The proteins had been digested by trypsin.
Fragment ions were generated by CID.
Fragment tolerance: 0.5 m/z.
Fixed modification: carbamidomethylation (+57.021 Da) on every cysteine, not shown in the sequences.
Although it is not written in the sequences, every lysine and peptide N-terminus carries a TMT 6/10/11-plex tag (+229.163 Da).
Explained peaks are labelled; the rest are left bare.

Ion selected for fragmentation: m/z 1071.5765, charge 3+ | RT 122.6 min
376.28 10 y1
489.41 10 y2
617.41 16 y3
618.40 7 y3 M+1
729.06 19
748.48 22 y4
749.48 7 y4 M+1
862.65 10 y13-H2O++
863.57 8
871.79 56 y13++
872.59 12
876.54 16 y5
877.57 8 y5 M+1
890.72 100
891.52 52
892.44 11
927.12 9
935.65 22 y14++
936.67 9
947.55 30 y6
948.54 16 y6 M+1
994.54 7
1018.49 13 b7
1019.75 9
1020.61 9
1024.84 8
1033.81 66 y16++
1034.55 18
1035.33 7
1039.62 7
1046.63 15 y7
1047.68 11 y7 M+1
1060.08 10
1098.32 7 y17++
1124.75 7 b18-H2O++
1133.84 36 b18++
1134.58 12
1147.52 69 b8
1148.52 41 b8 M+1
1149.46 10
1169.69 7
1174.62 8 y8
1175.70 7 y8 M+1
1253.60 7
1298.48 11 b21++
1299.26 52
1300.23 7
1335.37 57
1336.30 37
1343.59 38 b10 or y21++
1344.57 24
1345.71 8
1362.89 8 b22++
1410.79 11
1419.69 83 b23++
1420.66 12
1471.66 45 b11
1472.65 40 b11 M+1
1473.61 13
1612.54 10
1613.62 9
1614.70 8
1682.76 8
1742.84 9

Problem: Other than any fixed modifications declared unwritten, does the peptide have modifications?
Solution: No, there is none to report.

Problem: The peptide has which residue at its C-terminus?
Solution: Lysine, i.e. K.

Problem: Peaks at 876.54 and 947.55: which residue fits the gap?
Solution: A difference of 71.01 is observed; it matches alanine (A), residue mass 71.04.

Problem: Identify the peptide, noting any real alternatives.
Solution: NPSTNFQEPVQPLTQQQVAQMQLK
Confidence: high, 99%

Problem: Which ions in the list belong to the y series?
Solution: y1, y2, y3, y4, y5, y6, y7, y8, y13, y14, y16 and y17.

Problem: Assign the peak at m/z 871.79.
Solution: mz=871.79; ion=y13++; description=the last 13 residues (PLTQQQVAQMQLK), charge 2+